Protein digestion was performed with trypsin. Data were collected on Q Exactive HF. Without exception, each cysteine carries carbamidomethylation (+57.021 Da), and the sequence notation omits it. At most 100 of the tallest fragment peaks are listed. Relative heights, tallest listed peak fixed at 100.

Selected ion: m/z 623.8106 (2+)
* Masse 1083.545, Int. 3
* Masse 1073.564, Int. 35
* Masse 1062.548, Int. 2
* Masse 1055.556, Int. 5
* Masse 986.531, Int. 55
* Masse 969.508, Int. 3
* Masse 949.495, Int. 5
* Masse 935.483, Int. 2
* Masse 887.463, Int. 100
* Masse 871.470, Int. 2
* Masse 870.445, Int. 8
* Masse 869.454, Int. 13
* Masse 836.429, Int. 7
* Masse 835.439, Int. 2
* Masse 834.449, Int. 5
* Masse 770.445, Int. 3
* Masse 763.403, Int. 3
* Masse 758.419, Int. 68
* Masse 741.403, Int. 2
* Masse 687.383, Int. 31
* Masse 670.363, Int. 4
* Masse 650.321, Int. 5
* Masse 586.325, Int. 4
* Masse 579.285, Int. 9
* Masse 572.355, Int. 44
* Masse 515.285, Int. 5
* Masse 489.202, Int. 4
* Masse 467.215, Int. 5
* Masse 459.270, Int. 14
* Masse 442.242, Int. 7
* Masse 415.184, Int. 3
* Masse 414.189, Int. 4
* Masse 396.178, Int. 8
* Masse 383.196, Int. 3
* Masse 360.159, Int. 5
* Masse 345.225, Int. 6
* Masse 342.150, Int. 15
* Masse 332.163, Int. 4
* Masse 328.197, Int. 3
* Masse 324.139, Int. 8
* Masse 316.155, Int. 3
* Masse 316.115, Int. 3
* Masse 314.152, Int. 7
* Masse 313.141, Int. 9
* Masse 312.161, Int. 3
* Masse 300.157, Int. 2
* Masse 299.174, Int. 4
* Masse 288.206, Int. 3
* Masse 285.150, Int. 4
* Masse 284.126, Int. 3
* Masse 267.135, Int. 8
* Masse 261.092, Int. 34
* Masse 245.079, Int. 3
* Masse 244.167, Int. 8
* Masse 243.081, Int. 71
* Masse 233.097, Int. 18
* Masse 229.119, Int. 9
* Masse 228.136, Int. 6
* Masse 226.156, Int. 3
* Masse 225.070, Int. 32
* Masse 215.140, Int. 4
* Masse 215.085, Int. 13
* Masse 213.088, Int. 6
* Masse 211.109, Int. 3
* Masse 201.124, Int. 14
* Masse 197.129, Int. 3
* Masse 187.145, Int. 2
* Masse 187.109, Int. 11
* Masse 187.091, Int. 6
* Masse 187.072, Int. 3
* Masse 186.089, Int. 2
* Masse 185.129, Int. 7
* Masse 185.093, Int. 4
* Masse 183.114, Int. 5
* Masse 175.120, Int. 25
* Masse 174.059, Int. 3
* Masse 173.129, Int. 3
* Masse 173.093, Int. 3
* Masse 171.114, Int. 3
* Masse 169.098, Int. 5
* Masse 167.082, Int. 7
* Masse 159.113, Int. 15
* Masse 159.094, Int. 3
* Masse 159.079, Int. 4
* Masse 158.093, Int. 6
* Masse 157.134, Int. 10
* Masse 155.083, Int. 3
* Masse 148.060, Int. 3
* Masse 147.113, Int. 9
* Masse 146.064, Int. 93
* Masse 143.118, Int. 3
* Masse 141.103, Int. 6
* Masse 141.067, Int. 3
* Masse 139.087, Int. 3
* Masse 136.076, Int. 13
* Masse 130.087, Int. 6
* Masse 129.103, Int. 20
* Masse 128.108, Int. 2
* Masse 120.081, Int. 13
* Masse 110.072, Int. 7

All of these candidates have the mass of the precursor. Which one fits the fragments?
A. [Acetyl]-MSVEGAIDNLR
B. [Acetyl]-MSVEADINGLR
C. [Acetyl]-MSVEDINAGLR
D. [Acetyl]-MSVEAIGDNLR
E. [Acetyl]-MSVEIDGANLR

Answer: B
In terms of matched b and y ions, the counts are 10 for A, 14 for B, 11 for C, 11 for D and 10 for E.

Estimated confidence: 0.90
Identified fragments: 175.12 = y1; 288.21 = y2; 345.23 = y3; 459.27 = y4; 572.36 = y5; 687.38 = y6; 758.42 = y7; 887.46 = y8; 986.53 = y9; 1073.56 = y10; 174.06 = b1; 261.09 = b2; 360.16 = b3; 489.20 = b4; 158.09 = y1-17; 328.20 = y3-17; 442.24 = y4-17; 869.45 = y8-18; 969.51 = y9-17; 1055.56 = y10-18; 243.08 = b2-18; 342.15 = b3-18; 146.06 = a1; 233.10 = a2; 332.16 = a3; 143.12 = internal-GL-28; 159.08 = internal-AD-28; 159.11 = internal-SV-28; 169.10 = internal-SV-18; 171.11 = internal-GL; 187.07 = internal-AD; 187.11 = internal-SV; 201.12 = internal-VE-28; 211.11 = internal-VE-18; 228.14 = internal-IN; 229.12 = internal-VE; 300.16 = internal-VEA; 316.12 = internal-EAD; 415.18 = internal-VEAD